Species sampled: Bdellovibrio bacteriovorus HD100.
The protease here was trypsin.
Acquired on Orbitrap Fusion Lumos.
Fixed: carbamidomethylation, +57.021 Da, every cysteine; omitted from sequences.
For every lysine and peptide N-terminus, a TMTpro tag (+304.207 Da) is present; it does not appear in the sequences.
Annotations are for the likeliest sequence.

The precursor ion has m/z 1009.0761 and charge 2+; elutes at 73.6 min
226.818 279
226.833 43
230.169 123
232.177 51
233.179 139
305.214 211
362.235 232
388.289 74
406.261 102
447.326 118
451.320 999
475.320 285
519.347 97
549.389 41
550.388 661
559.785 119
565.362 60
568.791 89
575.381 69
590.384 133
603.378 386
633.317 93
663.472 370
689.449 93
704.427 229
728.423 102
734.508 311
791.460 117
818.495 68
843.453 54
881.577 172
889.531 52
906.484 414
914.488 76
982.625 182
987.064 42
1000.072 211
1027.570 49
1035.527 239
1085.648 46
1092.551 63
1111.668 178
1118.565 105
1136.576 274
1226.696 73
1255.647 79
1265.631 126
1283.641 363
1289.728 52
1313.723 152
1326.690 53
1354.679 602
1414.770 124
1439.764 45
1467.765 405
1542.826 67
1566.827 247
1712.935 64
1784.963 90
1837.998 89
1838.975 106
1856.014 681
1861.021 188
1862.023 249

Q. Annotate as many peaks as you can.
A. intact tag at 305.214, b1 at 362.235, a2 at 447.326, y1 at 451.320, b2 at 475.320, y2 at 550.388, a3 at 575.381, b3 at 603.378, y3 at 663.472, b4 at 704.427, y4 at 734.508, b5 at 791.460, y5 at 881.577, b6 at 906.484, y6 at 982.625, precursor-H2O²⁺ at 1000.072, b7 at 1035.527, y7 at 1111.668, b8-H2O at 1118.565, b8 at 1136.576, y8 at 1226.696, a9 at 1255.647, b9-H2O at 1265.631, b9 at 1283.641, y9 at 1313.723, a10 at 1326.690, b10 at 1354.679, y10 at 1414.770, a11 at 1439.764, b11 at 1467.765, y11 at 1542.826, b12 at 1566.827

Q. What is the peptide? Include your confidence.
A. {"GLQTSDETFAIVK": "confident"}
Probably co-isolated: TIAVEATLADYNK [z=2] - b2 at 519.347, y2 at 565.362, b3 at 590.384, b4 at 689.449, y3 at 728.423, b5 at 818.495, y4 at 843.453, b6 at 889.531, y5 at 914.488, y6 at 1027.570, b10 at 1289.728